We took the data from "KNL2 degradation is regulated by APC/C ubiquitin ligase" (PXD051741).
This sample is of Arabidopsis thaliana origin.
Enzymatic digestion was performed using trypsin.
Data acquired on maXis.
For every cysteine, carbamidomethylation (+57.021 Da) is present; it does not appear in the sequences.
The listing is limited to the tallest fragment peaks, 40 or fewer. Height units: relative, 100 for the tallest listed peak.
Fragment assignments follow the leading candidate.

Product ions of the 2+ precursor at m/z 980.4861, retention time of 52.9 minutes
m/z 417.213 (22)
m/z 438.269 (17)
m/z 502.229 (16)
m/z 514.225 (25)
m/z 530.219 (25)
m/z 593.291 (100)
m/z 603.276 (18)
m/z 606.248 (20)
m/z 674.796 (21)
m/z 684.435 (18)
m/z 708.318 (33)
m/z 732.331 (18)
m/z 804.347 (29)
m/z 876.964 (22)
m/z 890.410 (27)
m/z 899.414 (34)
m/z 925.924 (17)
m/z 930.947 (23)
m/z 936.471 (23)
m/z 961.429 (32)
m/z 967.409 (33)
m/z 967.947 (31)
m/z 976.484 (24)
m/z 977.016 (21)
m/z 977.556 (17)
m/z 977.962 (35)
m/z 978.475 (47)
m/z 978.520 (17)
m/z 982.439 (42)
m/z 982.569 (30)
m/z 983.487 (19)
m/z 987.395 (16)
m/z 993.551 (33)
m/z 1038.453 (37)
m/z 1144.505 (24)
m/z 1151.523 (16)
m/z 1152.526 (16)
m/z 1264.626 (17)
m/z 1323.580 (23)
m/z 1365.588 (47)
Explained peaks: y3 at 417.213; b5 at 438.269; y6 at 804.347; y16^2 at 930.947; y7 at 967.409; b10 at 993.551; y8 at 1038.453; y9 at 1151.523; y9 iso1 at 1152.526; y10 at 1264.626
Ranked matches:
#1 VPLAGEELIAYEEEQNR (0.99)
Modified residues: none | Elemental formula: C85H134N22O31 | Error: -0.5 ppm | Bonds covered: 8 of 16 | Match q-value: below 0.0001 | Residues the ladder does not order: P2-G5, Q15-R17